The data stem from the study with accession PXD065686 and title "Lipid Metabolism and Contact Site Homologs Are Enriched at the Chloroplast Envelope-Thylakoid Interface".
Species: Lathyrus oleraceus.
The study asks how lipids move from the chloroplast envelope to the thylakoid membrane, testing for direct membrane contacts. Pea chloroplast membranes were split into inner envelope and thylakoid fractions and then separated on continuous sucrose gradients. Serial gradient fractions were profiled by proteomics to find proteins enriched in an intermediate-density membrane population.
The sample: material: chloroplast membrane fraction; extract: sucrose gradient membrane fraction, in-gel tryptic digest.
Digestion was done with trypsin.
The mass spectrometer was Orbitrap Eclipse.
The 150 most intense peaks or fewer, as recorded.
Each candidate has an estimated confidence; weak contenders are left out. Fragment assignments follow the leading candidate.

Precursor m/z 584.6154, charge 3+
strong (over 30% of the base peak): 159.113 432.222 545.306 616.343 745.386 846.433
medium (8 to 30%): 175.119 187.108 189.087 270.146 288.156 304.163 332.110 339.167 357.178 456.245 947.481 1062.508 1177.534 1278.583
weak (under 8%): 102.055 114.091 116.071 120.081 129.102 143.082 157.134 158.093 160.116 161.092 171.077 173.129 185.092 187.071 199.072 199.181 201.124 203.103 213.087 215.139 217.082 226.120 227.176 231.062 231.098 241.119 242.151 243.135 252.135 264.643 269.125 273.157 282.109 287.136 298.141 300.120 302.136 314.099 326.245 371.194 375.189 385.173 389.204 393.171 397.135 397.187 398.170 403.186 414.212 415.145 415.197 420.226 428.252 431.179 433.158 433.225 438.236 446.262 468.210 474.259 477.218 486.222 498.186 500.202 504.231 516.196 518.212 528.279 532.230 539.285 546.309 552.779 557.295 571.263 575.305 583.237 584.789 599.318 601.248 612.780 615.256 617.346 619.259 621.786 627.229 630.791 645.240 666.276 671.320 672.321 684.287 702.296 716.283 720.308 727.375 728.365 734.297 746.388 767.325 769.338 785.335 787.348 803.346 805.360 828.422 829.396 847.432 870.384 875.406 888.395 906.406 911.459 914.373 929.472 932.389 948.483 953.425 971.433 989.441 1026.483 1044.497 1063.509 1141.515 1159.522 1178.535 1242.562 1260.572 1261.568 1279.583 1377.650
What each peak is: 175.119 y(1)+; 304.163 y(2)+; 432.222 y(3)+; 545.306 y(4)+; 273.157 y(4)++; 616.343 y(5)+; 745.386 y(6)+; 846.433 y(7)+; 947.481 y(8)+; 1062.508 y(9)+; 1177.534 y(10)+; 1278.583 y(11)+; 1377.650 y(12)+; 187.108 b(2)+; 288.156 b(3)+; 375.189 b(4)+; 474.259 b(5)+; 575.305 b(6)+; 805.360 b(8)+; 906.406 b(9)+; 158.093 y(1)-NH3+; 287.136 y(2)-NH3+; 414.212 y(3)-H2O+; 415.197 y(3)-NH3+; 528.279 y(4)-NH3+; 264.643 y(4)-NH3++; 599.318 y(5)-NH3+; 727.375 y(6)-H2O+; 728.365 y(6)-NH3+; 828.422 y(7)-H2O+; 929.472 y(8)-H2O+; 1044.497 y(9)-H2O+; 1159.522 y(10)-H2O+; 1260.572 y(11)-H2O+; 630.791 y(11)-H2O++; 270.146 b(3)-H2O+; 357.178 b(4)-H2O+; 456.245 b(5)-H2O+; 557.295 b(6)-H2O+; 787.348 b(8)-H2O+; 888.395 b(9)-H2O+; 989.441 b(10)-H2O+; 159.113 a(2)+; 446.262 a(5)+; 161.092 int(TS-CO); 171.077 int(TS-H2O); 173.129 int(VT-CO); 185.092 int(TT-H2O); 189.087 int(TS); 199.072 int(TD-H2O); 201.124 int(VT); 203.103 int(TT); 213.087 int(TE-H2O); 217.082 int(TD); 231.062 int(DD); 231.098 int(TE); 242.151 int(LQ); 302.136 int(TEA); 314.099 int(TDD-H2O); 332.110 int(TDD); 371.194 int(LQE); 389.204 int(TSVT); 403.186 int(SVTD); 431.179 int(VTDD); 433.158 int(TDDT); 102.055 imm(E); 160.116 a(2)+ isotope; 433.225 y(3)+ isotope; 546.309 y(4)+ isotope; 617.346 y(5)+ isotope; 746.388 y(6)+ isotope; 847.432 y(7)+ isotope; 948.483 y(8)+ isotope; 1063.509 y(9)+ isotope; 1178.535 y(10)+ isotope; 1261.568 y(11)-H2O+ isotope; 1279.583 y(11)+ isotope
Rank 1: SVTSVTDDTTEALQER
Confidence: very strong, 99%
Alternatives: none close
Formula: C70H118N20O32; Intensity explained: 80%; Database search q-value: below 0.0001; From protein: K(+) efflux antiporter 2 (KIW84_045189, A0A9D4XHX9); Location: 333-348; Species: Pisum sativum; Order not shown by the fragments: S1-V2